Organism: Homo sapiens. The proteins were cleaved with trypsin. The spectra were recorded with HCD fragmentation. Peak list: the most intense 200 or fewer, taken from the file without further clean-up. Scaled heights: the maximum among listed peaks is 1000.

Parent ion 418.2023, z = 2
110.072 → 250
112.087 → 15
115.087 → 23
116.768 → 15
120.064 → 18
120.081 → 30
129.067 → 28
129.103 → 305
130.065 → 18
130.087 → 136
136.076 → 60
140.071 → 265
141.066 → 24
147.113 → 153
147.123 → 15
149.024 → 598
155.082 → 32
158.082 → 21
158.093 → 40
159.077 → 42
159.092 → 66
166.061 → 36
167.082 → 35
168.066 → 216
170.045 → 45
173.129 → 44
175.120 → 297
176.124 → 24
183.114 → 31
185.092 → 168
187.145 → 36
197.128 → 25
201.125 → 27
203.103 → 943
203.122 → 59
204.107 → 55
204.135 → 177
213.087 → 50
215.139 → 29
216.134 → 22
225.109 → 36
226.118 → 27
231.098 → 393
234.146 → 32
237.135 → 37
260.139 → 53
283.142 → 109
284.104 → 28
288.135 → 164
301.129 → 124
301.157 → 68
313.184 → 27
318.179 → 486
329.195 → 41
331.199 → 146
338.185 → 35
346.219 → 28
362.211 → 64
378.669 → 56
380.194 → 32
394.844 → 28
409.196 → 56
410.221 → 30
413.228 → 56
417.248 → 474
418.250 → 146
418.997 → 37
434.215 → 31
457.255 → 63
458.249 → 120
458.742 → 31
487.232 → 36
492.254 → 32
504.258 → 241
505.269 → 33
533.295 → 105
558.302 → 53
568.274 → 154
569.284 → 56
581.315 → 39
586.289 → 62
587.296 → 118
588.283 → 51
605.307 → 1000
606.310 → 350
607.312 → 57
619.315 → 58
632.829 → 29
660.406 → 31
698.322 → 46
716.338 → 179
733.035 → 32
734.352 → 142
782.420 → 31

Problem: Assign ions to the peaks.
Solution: y1-H2O 129.103, y1-NH3 130.087, y1 147.113, immonium W 159.092, a2 203.103, a2 M+1 204.107, y2 204.135, b2-H2O 213.087, b2 231.098, internal TW-CO 260.139, internal TW 288.135, internal WN 301.129, y3 318.179, precursor-H2O(2+) 409.196, y4-NH3 487.232, y4 504.258, y5-H2O 587.296, y5-NH3 588.283, y5 605.307, y5 M+1 606.310, y5 M+2 607.312, y6-H2O 716.338, y6 734.352

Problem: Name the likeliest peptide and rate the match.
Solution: TETWNGK
Confidence: 99%
Other candidates: none

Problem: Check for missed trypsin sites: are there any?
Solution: None present.

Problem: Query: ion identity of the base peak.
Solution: Identity of m/z 605.307: y5 - the last 5 residues (TWNGK), charge 1+.